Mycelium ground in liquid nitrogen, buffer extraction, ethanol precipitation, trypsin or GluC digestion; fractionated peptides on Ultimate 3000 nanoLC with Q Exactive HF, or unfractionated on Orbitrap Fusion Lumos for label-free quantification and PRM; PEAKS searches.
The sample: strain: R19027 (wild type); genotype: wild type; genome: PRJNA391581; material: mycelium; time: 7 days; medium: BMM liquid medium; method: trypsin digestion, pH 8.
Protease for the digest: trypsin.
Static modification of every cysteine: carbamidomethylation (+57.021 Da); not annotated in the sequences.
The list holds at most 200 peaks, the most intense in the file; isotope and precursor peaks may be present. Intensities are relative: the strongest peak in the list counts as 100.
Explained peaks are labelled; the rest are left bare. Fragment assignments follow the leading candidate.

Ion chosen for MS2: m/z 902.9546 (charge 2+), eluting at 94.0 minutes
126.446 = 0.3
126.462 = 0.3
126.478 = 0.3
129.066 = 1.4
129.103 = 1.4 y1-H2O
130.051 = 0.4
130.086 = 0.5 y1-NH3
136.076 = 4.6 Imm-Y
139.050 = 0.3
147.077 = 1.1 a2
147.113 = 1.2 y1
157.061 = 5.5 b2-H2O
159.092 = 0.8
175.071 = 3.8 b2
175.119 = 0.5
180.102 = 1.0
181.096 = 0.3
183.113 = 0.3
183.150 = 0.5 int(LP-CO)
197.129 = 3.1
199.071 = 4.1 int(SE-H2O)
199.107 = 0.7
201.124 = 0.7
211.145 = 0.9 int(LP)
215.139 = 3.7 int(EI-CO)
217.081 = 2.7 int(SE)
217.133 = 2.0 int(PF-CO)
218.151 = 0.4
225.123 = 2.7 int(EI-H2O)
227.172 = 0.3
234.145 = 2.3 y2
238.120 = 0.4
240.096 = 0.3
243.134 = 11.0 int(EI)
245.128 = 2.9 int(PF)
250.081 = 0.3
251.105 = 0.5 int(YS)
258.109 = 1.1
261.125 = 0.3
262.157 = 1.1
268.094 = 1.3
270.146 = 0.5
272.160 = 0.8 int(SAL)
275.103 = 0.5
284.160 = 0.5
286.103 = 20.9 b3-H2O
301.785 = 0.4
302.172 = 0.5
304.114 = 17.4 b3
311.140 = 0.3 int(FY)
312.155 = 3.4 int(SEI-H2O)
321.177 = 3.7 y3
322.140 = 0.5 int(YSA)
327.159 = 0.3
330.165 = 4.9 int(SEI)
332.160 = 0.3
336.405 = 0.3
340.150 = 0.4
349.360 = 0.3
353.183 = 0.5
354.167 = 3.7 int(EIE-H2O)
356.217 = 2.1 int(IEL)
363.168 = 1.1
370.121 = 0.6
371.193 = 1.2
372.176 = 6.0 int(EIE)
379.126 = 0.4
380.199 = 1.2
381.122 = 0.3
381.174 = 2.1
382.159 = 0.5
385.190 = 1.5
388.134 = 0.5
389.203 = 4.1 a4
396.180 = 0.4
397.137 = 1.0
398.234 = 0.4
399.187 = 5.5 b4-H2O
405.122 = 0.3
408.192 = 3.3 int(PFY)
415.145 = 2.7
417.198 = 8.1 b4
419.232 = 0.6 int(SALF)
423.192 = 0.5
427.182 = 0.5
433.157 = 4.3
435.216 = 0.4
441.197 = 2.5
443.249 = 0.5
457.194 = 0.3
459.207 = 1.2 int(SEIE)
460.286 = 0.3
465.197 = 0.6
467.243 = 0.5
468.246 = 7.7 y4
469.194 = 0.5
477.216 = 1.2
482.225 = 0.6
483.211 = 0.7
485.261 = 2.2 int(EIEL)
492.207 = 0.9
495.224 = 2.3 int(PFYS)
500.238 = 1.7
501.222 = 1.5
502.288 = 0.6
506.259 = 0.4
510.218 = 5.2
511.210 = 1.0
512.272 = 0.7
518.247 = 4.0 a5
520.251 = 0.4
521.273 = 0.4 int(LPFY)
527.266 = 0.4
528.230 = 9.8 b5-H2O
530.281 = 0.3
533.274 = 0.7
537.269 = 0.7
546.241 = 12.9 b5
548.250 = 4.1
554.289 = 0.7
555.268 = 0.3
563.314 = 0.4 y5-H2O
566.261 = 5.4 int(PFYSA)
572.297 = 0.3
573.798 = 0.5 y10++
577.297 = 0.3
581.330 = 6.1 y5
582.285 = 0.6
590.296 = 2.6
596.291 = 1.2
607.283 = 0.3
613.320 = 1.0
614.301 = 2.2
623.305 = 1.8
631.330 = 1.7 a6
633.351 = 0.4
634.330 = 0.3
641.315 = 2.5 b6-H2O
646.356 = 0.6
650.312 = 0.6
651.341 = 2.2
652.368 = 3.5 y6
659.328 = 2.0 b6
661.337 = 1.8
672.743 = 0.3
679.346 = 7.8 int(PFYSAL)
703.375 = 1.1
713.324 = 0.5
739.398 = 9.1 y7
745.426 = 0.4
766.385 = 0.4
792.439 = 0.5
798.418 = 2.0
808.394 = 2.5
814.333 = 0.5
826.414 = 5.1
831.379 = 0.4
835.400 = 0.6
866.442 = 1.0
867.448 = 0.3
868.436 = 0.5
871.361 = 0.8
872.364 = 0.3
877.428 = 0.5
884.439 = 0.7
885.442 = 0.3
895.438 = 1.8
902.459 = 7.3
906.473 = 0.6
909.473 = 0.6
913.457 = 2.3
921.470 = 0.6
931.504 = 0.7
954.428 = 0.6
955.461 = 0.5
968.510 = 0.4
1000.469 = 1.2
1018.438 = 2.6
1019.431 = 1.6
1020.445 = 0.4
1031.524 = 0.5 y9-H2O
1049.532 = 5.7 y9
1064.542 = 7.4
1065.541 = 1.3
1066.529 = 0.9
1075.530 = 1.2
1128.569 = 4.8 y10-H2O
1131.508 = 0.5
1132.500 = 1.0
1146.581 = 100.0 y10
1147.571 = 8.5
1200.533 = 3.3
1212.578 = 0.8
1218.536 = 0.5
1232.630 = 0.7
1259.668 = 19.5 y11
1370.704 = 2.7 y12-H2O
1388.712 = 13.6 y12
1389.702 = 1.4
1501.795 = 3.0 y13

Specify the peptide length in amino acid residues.
Length: 16 residues.

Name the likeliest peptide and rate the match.
SSEIELPFYSALFSSK
How sure: 99%

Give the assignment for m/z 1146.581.
Peak m/z 1146.581 -> y10: the last 10 residues (PFYSALFSSK), charge 1+.

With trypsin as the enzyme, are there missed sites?
There are none.

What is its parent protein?
Ubiquitin-like modifier-activating enzyme ATG7 (SMACR_06539, A0A8S8ZXM5), residues 9 to 24 (shared; other genes: 1).